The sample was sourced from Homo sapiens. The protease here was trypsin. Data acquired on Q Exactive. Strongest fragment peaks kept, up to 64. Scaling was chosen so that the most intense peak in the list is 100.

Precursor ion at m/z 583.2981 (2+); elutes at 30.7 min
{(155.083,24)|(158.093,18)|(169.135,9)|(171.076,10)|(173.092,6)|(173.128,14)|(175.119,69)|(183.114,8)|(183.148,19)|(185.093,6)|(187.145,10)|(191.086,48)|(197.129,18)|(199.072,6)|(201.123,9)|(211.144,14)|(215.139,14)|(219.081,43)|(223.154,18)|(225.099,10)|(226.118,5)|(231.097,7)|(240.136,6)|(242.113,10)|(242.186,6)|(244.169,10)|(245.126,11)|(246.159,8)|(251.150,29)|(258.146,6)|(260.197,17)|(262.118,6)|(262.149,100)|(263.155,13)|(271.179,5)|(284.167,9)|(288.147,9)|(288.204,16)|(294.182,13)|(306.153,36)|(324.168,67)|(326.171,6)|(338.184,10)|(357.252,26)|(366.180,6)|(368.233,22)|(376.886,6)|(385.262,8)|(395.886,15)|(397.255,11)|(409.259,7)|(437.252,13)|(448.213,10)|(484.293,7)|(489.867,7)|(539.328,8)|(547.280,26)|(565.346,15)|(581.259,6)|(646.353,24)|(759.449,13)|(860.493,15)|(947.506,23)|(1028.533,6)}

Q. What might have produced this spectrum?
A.
1. M[Oxidation]ASTLVVADSR: secure

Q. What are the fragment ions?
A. 262.15 y2; 175.12 y1; 191.09 a2; 219.08 b2; 547.28 y5; 155.08 b2-CH4SO; 646.35 y6; 947.51 y9; 158.09 y1-NH3; 860.49 y8; 759.45 y7; 245.13 y2-NH3; 448.21 y4; 242.11 b3-CH4SO

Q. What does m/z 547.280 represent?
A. The signal at m/z 547.280 corresponds to y5, namely the last 5 residues (VADSR), charge 1+.

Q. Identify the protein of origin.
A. Vascular endothelial growth factor receptor 1 (FLT1, P17948), residues 518 to 528.